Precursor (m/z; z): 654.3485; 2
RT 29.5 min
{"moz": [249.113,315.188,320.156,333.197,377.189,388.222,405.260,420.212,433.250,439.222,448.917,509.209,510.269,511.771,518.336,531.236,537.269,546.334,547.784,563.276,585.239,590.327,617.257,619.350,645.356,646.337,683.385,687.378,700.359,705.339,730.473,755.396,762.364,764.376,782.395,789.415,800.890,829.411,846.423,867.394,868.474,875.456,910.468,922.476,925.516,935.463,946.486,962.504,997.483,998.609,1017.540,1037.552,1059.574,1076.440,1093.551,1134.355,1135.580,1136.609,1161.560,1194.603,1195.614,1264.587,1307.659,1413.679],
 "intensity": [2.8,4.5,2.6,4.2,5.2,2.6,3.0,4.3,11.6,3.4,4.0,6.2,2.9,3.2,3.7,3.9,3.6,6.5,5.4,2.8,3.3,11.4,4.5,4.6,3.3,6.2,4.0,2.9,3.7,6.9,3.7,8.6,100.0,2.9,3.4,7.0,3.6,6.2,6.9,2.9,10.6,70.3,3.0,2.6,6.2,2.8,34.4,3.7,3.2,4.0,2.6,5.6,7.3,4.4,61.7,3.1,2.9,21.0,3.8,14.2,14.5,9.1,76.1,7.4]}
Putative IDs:
#1 ITFALGDAVSGEK, firm
Mods: none; Formula: C58H94N14O20; Error: +4.3 ppm; Share of listed intensity explained: 52%; Bond coverage: 9 of 12; Measured neutral mass: 1306.682 Da; Order not shown by the fragments: D7-A8, S10-E12
Peak assignments: 762.364: y8 | 875.456: y9 | 1093.551: y11 | 946.486: y10 | 1195.614: y12 iso1 | 1194.603: y12 | 433.250: b4 | 789.415: b8 | 705.339: y7 | 546.334: b5 | 420.212: y4 | 1161.560: b12 | 518.336: a5 | 700.359: b7-H2O

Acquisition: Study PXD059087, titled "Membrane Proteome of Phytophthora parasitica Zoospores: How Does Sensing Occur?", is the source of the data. Origin (species): Phytophthora nicotianae. Enzyme used for proteolysis: trypsin. Mass spectrometer: timsTOF Pro.